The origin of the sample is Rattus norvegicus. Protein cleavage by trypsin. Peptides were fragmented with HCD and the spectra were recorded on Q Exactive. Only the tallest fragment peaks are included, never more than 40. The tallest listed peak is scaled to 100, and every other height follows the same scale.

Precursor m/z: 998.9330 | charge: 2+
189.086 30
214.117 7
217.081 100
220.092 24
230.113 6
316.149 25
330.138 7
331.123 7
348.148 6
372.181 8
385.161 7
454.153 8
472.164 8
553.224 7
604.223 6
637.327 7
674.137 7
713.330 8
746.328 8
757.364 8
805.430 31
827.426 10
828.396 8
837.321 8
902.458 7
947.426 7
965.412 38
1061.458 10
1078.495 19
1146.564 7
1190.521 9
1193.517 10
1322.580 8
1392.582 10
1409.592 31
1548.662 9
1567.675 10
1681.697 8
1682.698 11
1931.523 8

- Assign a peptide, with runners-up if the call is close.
  * SEVNGTSEDIKSEGDTQSN | very strong

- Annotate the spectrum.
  [(217.08, "b2"), (965.41, "y9"), (1409.59, "y13"), (189.09, "a2"), (316.15, "b3"), (220.09, "y2"), (1078.50, "y10"), (1682.70, "y16 isotope"), (1193.52, "y11"), (1567.68, "y15"), (1061.46, "y10-NH3"), (1392.58, "y13-NH3"), (1548.66, "b15"), (837.32, "y8"), (1322.58, "y12"), (1681.70, "y16"), (214.12, "internal VN"), (330.14, "y3-H2O"), (331.12, "y3-NH3"), (230.11, "internal TQ"), (348.15, "y3"), (604.22, "y6-NH3")]

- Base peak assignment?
  Peak m/z 217.081 -> b2: the first 2 residues (SE), charge 1+.

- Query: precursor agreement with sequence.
  Theoretical m/z = 998.9325, thus error = +0.5 ppm.